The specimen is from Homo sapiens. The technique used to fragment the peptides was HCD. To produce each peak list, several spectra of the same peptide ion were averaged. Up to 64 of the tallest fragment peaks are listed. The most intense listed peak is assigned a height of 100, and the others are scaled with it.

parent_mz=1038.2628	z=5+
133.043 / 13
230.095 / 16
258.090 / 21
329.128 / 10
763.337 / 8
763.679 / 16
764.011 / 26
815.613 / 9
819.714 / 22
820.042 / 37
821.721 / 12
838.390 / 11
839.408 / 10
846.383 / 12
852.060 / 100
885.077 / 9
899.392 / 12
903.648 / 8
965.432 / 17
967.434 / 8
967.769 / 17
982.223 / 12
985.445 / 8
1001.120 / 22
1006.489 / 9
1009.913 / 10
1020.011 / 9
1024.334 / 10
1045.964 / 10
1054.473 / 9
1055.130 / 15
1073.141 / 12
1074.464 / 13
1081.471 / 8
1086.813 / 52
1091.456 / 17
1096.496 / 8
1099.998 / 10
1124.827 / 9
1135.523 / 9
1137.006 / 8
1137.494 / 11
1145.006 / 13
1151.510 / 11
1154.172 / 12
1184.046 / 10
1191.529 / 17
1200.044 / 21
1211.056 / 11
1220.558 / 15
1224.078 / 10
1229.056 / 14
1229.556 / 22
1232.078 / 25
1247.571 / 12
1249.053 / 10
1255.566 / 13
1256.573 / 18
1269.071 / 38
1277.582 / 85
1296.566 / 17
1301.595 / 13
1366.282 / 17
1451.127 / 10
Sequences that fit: {"PC[Carbamidomethyl]ATTNAC[Carbamidomethyl]SKPIGPC[Carbamidomethyl]LSNPC[Carbamidomethyl]TSC[Carbamidomethyl]VPPAPC[Carbamidomethyl]TPC[Carbamidomethyl]APRPRC[Carbamidomethyl]GPC[Carbamidomethyl]NSFVR": 0.90}
PTMs: carbamidomethylation on C2, carbamidomethylation on C8, carbamidomethylation on C15, carbamidomethylation on C20, carbamidomethylation on C23, carbamidomethylation on C29, carbamidomethylation on C32, carbamidomethylation on C38 and carbamidomethylation on C41
Calculated mass: 5186.2775 Da
Matched intensity: 61%
Backbone bonds with an ion: 14 of 45
Protein's organism: Homo sapiens
Ions assigned: 133.04 [C(cam) immonium]; 230.10 [a2+]; 258.09 [b2+]; 329.13 [b3+]; 763.68 [y19+++]; 764.01 [y19+++ M+1]; 819.71 [y21+++]; 820.04 [y21+++ M+1]; 852.06 [y22+++]; 885.08 [y23+++]; 965.43 [b18++]; 967.43 [y25+++]; 967.77 [y25+++ M+1]; 1001.12 [y26+++]; 1054.47 [y27+++]; 1086.81 [y28+++]; 1091.46 [b10+]; 1124.83 [y29+++]; 1145.01 [y19++]; 1191.53 [y31+++]; 1220.56 [y21-NH3++]; 1229.06 [y21++]; 1229.56 [y21++ M+1]; 1269.07 [y22-NH3++]; 1277.58 [y22++]; 1301.60 [b12+]; 1366.28 [y36+++]